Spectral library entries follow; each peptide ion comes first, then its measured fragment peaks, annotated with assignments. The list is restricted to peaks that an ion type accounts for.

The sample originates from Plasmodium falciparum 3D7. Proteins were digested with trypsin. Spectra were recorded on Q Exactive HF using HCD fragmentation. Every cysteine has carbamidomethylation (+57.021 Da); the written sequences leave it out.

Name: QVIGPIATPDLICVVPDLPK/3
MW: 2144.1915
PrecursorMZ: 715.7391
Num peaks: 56
155.082 8 int GP
183.149 25 int PI-CO
185.092 10 int PD-CO
200.140 24 a2
210.124 7 b2-H2O
211.144 7 int PI
213.087 100 int PD
226.155 19 y2-H2O
228.134 17 b2
232.111 34 int CV-CO
244.165 91 y2
260.107 32 int CV
268.165 10 int IGP
274.122 11 int IC
282.181 10 int PIA
296.197 7 int VVP
312.153 10 int VPD
314.133 8 int TPD
323.206 7 b3-H2O
324.192 6 b3-NH3
326.171 60 int PDL
339.203 8 int GPIA
341.218 7 b3
357.250 20 y3
359.173 16 int CVV
373.190 7 int ICV
380.230 3 b4-H2O
381.214 8 b4-NH3
383.231 4 int PIAT
398.240 5 b4
425.239 12 int VPDL
439.253 6 int PDLI
472.271 10 y4
478.264 4 b5-NH3
495.291 4 b5
551.318 6 y5-H2O
569.329 94 y5
590.364 6 b6-H2O
591.354 11 b6-NH3
595.308 4 int PIATPD
599.284 5 int PDLIC
608.372 6 b6
661.400 6 b7-H2O
662.387 9 b7-NH3
668.397 37 y6
679.409 11 b7
762.452 10 b8-H2O
767.465 17 y7
780.462 16 b8
927.496 33 y8
974.526 9 b10-H2O
992.534 10 b10
1040.574 8 y9
1087.618 6 b11-H2O
1088.588 4 b11-NH3
1105.617 5 b11
Certainty: confident, 99%